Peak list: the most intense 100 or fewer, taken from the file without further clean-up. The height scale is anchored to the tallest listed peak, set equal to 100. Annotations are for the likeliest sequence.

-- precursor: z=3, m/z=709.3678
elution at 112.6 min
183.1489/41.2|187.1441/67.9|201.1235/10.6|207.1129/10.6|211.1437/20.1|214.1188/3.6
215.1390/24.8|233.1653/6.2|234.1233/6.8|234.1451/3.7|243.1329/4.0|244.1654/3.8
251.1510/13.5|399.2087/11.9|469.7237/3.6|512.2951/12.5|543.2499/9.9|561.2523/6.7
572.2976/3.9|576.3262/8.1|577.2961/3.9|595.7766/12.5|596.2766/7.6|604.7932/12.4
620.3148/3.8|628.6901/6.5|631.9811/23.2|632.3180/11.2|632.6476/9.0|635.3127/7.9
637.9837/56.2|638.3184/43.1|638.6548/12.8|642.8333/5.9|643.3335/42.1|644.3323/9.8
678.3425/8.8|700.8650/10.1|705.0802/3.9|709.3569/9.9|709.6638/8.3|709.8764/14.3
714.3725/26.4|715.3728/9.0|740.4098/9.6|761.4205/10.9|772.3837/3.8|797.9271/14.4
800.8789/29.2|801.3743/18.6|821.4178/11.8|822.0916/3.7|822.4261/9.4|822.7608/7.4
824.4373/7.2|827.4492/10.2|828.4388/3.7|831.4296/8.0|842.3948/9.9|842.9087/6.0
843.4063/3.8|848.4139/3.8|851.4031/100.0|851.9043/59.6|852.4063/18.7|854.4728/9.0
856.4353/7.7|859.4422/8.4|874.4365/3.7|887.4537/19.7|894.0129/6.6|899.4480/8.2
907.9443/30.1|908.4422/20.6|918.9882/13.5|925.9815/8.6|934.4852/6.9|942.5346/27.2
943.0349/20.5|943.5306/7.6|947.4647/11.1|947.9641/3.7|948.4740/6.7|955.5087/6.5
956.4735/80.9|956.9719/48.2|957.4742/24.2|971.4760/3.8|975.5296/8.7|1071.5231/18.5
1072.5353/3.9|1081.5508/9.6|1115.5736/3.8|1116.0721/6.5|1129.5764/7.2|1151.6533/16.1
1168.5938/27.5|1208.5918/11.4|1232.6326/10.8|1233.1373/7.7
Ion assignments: y3 +SHR at 399.2087, y4 +L at 512.2951, y5 +M at 643.3335, y6 +A at 714.3725, y7 +I at 827.4492, y9 +DQ[Deamidated] at 1071.5231, y10 +H at 1208.5918, y10 2+ at 604.7932, y14 2+ at 800.8789, y15 2+ +T at 851.4031, y17 2+ +PL at 956.4735, y17 3+ at 637.9837, b2 +TL at 215.1390, b17 2+ at 907.9443, y15-H2O 2+ at 842.3948, y17-H2O 2+ at 947.4647, b17-NH3 2+ at 899.4480, a2 at 187.1441, parent 3+ at 709.3569, internal LP-CO at 183.1489, internal LS at 201.1235, internal LP at 211.1437, internal Q[Deamidated]I at 243.1329, y17 3+ isotope at 638.3184, y17 3+ 2nd isotope at 638.6548, y5 isotope at 644.3323, y6 isotope at 715.3728, y14 2+ isotope at 801.3743, y15 2+ isotope at 851.9043, y15 2+ 2nd isotope at 852.4063, b17 2+ isotope at 908.4422, y17-H2O 2+ isotope at 947.9641, y17-H2O 2+ 2nd isotope at 948.4740, y17 2+ isotope at 956.9719, y17 2+ 2nd isotope at 957.4742, y9 isotope at 1072.5353
Likeliest peptide: TLPLTGSTFHDQ[Deamidated]IAMLSHR
Confidence: secure
Mods: deamidation on Q12
Chemical formula: C93H148N26O29S
Theoretical neutral mass: 2125.0626 Da
Matched intensity: 62%
Organism: Homo sapiens
Measured neutral mass: 2125.082 Da

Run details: The sample is from Homo sapiens. Sample details: run type: fraction series; material: cell lysate tryptic digest; method: 2D SCX-RP UHPLC-MS/MS, long gradients; fraction: SCX 500 mM salt step. The digestion used trypsin. The fragmentation method was HCD.